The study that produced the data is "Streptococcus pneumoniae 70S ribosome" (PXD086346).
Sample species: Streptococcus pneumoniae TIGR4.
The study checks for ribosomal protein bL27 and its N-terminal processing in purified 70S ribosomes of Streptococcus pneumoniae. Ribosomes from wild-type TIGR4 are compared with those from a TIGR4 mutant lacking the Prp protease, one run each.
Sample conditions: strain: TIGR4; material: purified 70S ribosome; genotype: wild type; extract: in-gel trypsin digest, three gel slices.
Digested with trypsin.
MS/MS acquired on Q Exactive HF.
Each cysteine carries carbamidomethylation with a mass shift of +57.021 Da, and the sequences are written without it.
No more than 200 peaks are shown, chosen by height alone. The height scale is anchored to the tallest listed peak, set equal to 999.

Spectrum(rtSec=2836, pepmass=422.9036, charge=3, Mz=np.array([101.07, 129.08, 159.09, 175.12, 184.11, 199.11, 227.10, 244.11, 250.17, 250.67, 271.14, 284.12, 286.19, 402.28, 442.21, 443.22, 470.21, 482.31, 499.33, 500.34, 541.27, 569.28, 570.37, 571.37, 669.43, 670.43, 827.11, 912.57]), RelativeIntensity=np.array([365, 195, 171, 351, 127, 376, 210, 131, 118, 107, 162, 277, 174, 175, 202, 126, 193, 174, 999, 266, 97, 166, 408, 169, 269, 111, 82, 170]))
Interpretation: GAPEGWVAPVKR (prob. 0.90)
PTMs: none
Calculated monoisotopic mass: 1265.6881 Da
Precursor mass error: +0.7 ppm
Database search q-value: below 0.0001
Organism: Streptococcus pneumoniae
Observed mass: 1265.689 Da
Residues the ladder does not order: G1-W6, V10-K11
Peak assignments: a2 101.07, immonium W 159.09, y1 175.12, internal PE-CO 199.11, internal PE 227.10, internal GW 244.11, y4(2+) 250.17, internal PEG 284.12, y2-NH3 286.19, y3 402.28, y4-NH3 482.31, y4 499.33, y4 isotope 500.34, y5 570.37, y5 isotope 571.37, y6 669.43, y6 isotope 670.43